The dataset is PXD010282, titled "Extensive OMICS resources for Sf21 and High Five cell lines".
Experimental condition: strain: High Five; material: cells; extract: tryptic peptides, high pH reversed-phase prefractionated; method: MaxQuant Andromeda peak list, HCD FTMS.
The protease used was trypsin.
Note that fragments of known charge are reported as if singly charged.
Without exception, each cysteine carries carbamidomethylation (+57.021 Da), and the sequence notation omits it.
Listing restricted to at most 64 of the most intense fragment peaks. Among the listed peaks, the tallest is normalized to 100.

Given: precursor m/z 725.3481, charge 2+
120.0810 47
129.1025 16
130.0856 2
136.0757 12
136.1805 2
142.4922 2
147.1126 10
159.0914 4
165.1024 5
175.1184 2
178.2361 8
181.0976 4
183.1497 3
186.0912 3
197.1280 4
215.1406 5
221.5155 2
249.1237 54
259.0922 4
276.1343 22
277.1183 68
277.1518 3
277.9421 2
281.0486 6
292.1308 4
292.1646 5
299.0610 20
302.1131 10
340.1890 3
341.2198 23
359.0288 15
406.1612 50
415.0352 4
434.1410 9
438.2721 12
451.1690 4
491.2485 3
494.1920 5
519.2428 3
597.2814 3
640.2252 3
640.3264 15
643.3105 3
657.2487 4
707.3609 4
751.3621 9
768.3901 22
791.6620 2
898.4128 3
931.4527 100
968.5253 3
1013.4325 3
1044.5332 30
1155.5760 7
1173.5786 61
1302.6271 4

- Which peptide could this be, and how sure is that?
  1. FEEIYQSDYKK [firm, 99%]

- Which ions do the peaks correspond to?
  [(931.4527, "y7+"), (277.1183, "b2+"), (1173.5786, "y9+"), (249.1237, "a2+"), (406.1612, "b3+"), (120.0810, "imm(F)"), (1044.5332, "y8+"), (768.3901, "y6+"), (129.1025, "y1-H2O+"), (640.3264, "y5+"), (438.2721, "y3+"), (136.0757, "imm(Y)"), (147.1126, "y1+"), (751.3621, "y6-NH3+"), (1155.5760, "y9-H2O+"), (292.1646, "YK internal"), (494.1920, "YQSD internal"), (1302.6271, "y10+"), (292.1308, "YQ internal"), (259.0922, "EE internal"), (491.2485, "a4+"), (519.2428, "b4+"), (130.0856, "y1-NH3+")]

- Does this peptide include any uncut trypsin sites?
  Yes, 1; the enzyme did not cut after K10.

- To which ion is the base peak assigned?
  m/z 931.4527 = y7+; the last 7 residues (YQSDYKK), charge 1+.